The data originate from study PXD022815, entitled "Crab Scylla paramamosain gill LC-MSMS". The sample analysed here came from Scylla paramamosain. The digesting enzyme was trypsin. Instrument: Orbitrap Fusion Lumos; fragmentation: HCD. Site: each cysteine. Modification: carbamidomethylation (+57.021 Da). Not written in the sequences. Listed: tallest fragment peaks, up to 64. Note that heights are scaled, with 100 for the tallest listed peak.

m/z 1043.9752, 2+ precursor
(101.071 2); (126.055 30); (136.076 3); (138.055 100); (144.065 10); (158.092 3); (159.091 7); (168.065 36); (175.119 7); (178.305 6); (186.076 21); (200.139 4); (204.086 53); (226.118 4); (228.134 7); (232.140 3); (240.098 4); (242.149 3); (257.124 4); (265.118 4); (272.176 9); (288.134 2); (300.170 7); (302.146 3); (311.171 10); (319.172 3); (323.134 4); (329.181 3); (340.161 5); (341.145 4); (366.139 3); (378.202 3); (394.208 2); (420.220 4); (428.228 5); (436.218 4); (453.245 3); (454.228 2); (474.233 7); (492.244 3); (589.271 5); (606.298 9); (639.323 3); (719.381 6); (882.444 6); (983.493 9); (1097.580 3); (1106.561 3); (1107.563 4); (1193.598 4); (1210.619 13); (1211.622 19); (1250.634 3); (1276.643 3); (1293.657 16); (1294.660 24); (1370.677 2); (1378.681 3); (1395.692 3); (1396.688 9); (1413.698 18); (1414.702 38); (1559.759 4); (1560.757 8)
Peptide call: N[Glycan:HexNAc2Hex2Fuc1]ITYIWTSGR
Conf.: probable, 90%
Not ruled out: n/a
Modified residues: an N-glycan of composition HexNAc2Hex2Fuc1 on N1 | Molecular formula: C89H139N17O40 | Residues the ladder does not order: N1-I2
Annotation:
- immonium Y, 136.076
- oxonium HexNAc fragment, 138.055
- oxonium HexNAc fragment, 144.065
- y1-NH3, 158.092
- immonium W, 159.091
- oxonium HexNAc-2H2O, 168.065
- y1, 175.119
- oxonium HexNAc-H2O, 186.076
- a2, 200.139
- oxonium HexNAc, 204.086
- b2, 228.134
- y2, 232.140
- internal TY, 265.118
- internal IW-CO, 272.176
- internal WT, 288.134
- internal IW, 300.170
- y3-NH3, 302.146
- b3-H2O, 311.171
- y3, 319.172
- b3, 329.181
- oxonium HexHexNAc, 366.139
- internal ITY, 378.202
- y4, 420.220
- b4-H2O, 474.233
- b4, 492.244
- y5-NH3, 589.271
- y5, 606.298
- y6, 719.381
- y7, 882.444
- y8, 983.493
- Y0, 1210.619
- Y0 isotope, 1211.622
- Y1, 1413.698
- Y1+Fuc, 1559.759